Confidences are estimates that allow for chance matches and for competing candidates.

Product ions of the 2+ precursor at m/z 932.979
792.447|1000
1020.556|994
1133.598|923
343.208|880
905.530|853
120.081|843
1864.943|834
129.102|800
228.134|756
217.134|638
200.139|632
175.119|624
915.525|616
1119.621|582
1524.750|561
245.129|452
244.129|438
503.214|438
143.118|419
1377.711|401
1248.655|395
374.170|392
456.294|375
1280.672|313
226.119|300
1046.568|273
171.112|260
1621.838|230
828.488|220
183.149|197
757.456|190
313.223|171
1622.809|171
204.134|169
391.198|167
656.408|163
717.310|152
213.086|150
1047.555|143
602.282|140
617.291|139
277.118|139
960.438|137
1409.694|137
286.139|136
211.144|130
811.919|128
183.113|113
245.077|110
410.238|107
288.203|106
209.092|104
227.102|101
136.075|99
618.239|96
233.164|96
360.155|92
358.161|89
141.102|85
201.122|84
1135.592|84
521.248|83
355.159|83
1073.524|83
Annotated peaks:
- y1, 175.119
- y2, 288.203
- y6, 792.447
- y7, 905.530
- y8, 1020.556
- y9, 1119.621
- y10, 1248.655
- y11, 1377.711
- y12, 1524.750
- y13, 1621.838
- b2, 244.129
- b5, 617.291
- b8, 960.438
- b9, 1073.524
- b2-H2O, 226.119
- b2-NH3, 227.102
- precursor, 1864.943
- internal EEV, 358.161
- internal DPF, 360.155
- internal PFE, 374.170
- internal PFEE, 503.214
- internal PFEEV, 602.282
- internal PFEEVD, 717.310
- F immonium, 120.081
- Y immonium, 136.075
Proposed peptide: KDPFEEVDLPYMLLR (99%)
Modifications: none | Elemental formula: C86H133N19O25S | Source protein: Probable ATP-dependent helicase YpvA (ypvA, P50831) | Location: 583-597 | Measured neutral mass: 1863.943 Da

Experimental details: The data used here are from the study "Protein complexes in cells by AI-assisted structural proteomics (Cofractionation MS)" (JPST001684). Organism(s): Bacillus subtilis subsp. subtilis str. 168. Digestion protease: trypsin. For these measurements the instrument was Q Exactive.